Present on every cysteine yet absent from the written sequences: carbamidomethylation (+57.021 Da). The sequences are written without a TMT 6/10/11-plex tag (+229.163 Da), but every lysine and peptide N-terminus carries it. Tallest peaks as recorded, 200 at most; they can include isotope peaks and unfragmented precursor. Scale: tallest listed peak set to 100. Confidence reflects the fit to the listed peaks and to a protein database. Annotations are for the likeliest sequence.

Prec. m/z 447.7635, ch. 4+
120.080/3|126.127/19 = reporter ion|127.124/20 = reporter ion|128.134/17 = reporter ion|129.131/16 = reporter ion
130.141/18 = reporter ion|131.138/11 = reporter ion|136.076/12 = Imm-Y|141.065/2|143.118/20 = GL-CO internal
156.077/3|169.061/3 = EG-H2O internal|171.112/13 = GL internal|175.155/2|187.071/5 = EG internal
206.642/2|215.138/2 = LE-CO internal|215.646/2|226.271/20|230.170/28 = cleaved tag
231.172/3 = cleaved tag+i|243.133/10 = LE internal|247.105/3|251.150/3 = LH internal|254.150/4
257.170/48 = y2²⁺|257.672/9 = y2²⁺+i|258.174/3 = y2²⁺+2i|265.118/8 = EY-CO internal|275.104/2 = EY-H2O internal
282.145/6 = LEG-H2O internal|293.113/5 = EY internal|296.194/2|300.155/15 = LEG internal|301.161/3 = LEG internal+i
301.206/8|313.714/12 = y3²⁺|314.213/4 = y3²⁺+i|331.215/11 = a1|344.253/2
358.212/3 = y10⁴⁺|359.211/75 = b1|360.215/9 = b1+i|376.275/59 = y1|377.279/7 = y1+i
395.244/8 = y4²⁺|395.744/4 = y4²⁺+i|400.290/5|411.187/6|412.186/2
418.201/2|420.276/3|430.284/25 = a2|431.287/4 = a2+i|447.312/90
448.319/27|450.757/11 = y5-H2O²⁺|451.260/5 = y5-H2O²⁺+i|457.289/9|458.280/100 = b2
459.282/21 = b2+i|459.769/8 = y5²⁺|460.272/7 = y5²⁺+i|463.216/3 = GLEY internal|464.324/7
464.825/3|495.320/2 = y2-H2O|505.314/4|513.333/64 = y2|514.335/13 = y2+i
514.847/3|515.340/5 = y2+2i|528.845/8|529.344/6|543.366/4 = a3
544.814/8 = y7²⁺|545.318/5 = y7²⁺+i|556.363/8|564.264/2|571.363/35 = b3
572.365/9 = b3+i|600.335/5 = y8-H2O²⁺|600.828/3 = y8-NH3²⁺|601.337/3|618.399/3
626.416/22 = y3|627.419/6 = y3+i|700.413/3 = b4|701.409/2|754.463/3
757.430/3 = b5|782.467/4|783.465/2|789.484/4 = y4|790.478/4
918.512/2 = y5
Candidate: EVLEGLEYLHK
Match confidence: confident, 99%
Calculated monoisotopic mass: 1787.0235 Da | Mass error: +0.8 ppm | Share of listed intensity explained: 77% | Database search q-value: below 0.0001 | Observed mass: 1787.025 Da | Order taken from the database: none

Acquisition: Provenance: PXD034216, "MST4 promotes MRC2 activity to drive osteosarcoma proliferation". This sample is of Homo sapiens origin. Conditions of this sample: strain: SaOS-2; material: osteosarcoma cells; tmt mix: MST4 overexpression and empty vector control, three replicates each. Digestion: trypsin. Note that the data were acquired on Orbitrap Fusion with HCD fragmentation.